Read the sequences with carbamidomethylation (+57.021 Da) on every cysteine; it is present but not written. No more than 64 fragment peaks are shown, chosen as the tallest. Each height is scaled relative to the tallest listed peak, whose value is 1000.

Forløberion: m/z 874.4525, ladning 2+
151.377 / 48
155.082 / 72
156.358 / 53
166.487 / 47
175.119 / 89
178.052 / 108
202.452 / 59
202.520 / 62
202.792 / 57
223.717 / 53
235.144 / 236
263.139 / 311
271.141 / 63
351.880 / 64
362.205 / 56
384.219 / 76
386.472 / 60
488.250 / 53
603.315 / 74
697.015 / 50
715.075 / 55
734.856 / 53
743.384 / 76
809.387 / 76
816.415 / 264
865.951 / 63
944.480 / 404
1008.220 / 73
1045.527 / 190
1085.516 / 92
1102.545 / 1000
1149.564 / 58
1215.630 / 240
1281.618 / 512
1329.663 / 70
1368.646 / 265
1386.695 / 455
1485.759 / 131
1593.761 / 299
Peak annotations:
175.119	y(1)+
235.144	a(2)+
263.139	b(2)+
271.141	int. VGN
362.205	b(3)+
603.315	y(5)+
743.384	y(15)++
816.415	y(7)+
865.951	parent-NH3++
944.480	y(9)+
1045.527	y(10)+
1085.516	y(11)-NH3+
1102.545	y(11)+
1215.630	y(12)+
1329.663	y(13)+
1386.695	y(14)+
1485.759	y(15)+
Proposed sequence: VYVGNLGTGAGK[Formyl]GELER
Match probability: 90%
Modified residues: formylation on K12 | Formula: C75H122N22O26 | Calculated mass: 1746.8901 Da | Error: +0.2 ppm | Explained intensity: 63% | Bonds covered: 10 of 16 | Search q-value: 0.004 | Source protein: Serine/arginine-rich splicing factor 7 (Srsf7, Q8BL97) | Order not shown by the fragments: V1-Y2, G9-A10, G11-K12, G13-E16

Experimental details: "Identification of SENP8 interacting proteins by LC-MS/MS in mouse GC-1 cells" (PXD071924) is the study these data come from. organism=Mus musculus. Conditions of this sample: strain: GC-1 spermatogonial cell line; material: cell lysate; genotype: Flag-SENP8 overexpression; extract: anti-Flag immunoprecipitation, in-gel digest. Cleaved with trypsin. MS used: Orbitrap Fusion Lumos. Note that fragments of known charge are reported as if singly charged.